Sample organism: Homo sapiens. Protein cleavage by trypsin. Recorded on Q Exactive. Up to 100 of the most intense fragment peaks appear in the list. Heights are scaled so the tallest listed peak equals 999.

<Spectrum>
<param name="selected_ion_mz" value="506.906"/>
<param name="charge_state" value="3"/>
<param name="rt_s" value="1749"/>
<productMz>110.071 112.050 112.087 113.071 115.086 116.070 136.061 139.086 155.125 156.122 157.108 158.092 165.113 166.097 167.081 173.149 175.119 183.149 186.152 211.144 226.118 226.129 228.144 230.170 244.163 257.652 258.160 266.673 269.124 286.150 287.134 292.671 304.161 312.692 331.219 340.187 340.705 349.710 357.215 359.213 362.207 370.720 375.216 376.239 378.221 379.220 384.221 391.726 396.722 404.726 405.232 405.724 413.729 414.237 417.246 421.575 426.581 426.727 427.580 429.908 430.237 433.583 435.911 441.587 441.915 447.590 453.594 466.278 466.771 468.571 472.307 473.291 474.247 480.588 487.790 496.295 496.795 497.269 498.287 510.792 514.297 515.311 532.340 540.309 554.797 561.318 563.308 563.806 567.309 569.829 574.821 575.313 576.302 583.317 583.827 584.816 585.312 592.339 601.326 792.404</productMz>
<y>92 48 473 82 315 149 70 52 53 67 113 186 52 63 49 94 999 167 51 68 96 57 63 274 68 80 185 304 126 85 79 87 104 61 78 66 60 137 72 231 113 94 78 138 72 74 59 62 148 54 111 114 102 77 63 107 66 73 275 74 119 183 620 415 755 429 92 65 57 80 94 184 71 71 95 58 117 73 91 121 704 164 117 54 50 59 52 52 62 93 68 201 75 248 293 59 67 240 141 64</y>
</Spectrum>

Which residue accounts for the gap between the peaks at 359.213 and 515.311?
Spacing 156.098 -> arginine (R), residue mass 156.101.

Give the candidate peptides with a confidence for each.
(tmt)-ERS(ph)RS(ph)PIER
Estimated probability: 99%
Other possibilities: n/a

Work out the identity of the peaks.
112.087 imm. R-NH3
157.108 y1-H2O
158.092 y1-NH3
175.119 y1
230.170 tag ion
257.652 y4²⁺
258.160 b2²⁺
286.150 y2-H2O
287.134 y2-NH3
292.671 b3-H3PO4²⁺
304.161 y2
331.219 a1
340.187 int PIE
359.213 b1
370.720 b4-H3PO4²⁺
417.246 y3
474.247 precursor-H3PO4³⁺
497.269 y4-NH3
498.287 b2-NH3
514.297 y4
515.311 b2
583.317 y5-H3PO4

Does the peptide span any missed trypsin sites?
Yes, 2: after R2 and R4.

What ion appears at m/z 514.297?
The peak at m/z 514.297 is assigned to y4, which represents the last 4 residues (PIER), charge 1+.

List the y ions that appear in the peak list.
y1, y2, y3 and y4.

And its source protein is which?
Transcription cofactor vestigial-like protein 4 (VGLL4, Q14135), residues 99 to 107.